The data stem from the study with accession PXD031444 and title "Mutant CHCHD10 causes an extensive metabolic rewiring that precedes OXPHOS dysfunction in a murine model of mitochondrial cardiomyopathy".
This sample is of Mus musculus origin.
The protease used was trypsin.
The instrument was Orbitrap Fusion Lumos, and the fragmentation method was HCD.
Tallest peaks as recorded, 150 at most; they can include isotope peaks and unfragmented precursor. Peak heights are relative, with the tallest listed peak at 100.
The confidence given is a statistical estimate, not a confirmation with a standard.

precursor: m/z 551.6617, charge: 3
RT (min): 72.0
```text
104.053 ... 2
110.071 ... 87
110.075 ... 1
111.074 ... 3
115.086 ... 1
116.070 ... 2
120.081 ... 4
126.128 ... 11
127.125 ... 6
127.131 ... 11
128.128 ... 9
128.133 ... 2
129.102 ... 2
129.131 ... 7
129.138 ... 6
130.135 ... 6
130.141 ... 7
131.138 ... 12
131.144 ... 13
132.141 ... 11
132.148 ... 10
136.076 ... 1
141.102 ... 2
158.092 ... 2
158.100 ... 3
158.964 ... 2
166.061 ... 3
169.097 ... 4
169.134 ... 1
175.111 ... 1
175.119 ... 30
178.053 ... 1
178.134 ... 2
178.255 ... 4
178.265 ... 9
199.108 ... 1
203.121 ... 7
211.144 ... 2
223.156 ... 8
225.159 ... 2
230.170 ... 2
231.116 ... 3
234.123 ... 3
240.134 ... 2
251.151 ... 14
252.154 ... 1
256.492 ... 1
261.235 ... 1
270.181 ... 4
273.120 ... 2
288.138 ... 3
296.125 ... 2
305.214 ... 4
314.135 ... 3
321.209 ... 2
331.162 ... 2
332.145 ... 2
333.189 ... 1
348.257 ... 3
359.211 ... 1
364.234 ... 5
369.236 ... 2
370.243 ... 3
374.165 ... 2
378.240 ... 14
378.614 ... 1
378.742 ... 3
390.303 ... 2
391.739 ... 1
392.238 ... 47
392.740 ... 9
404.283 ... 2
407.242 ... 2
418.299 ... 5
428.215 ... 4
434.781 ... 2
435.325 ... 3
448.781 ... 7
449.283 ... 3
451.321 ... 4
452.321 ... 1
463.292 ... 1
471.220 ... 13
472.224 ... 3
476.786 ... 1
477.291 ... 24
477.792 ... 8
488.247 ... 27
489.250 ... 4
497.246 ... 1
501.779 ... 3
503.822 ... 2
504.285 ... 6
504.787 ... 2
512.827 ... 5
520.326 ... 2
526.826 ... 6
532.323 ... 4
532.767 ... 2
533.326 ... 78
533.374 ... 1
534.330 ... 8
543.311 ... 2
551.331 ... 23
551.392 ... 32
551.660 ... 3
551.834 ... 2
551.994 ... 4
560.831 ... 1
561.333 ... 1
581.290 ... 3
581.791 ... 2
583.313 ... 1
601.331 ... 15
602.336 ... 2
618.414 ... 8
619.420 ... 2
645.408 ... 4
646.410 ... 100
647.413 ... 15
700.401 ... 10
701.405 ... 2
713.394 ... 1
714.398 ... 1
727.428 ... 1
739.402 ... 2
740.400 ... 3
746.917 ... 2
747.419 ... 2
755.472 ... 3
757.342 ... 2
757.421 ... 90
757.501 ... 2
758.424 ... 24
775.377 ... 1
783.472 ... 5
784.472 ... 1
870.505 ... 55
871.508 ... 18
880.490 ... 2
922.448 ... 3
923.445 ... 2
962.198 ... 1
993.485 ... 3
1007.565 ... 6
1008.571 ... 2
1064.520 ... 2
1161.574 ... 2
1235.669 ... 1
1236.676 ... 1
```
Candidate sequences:
- [TMTpro]-LDLHLGVLPTDR, firm, 99%
Modified residues: a TMTpro tag on the N-terminus | Molecular formula: C68[13C]7H126N18[15N]2O21 | Theoretical neutral mass: 1651.9582 Da | Intensity explained: 79% | Cleavages seen: 9 of 11 | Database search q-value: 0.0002
Identified fragments: 110.071 imm. H, 111.074 imm. H 13C, 126.128 reporter ion, 127.125 reporter ion, 127.131 reporter ion, 128.128 reporter ion, 128.133 reporter ion, 129.131 reporter ion, 129.138 reporter ion, 130.135 reporter ion, 130.141 reporter ion, 131.138 reporter ion, 131.144 reporter ion, 132.141 reporter ion, 132.148 reporter ion, 158.092 y1-NH3, 175.119 y1, 199.108 int. PT, 211.144 int. LP, 223.156 int. LH-CO, 251.151 int. LH, 252.154 int. LH 13C, 270.181 int. LGV, 273.120 y2-NH3, 296.125 int. PTD-H2O, 305.214 tag ion, 314.135 int. PTD, 364.234 int. LHL, 374.165 y3-NH3, 390.303 a1, 392.238 b4^2+, 392.740 b4^2+ 13C, 407.242 int. HLGV, 418.299 b1, 448.781 b5^2+, 449.283 b5^2+ 13C, 471.220 y4-NH3, 472.224 y4-NH3 13C, 477.291 b6^2+, 477.792 b6^2+ 13C, 488.247 y4, 489.250 y4 13C, 504.285 y9^2+, 504.787 y9^2+ 13C, 526.826 b7^2+, 533.326 b2, 534.330 b2 13C, 551.660 p^3+, 551.994 p^3+ 13C, 560.831 y10^2+, 561.333 y10^2+ 13C, 601.331 y5, 602.336 y5 13C, 618.414 a3, 619.420 a3 13C, 646.410 b3, 647.413 b3 13C, 700.401 y6, 701.405 y6 13C, 740.400 y7-NH3, 755.472 a4, 757.421 y7, 758.424 y7 13C, 783.472 b4, 784.472 b4 13C, 870.505 y8, 871.508 y8 13C, 1007.565 y9, 1008.571 y9 13C, 1235.669 y11, 1236.676 y11 13C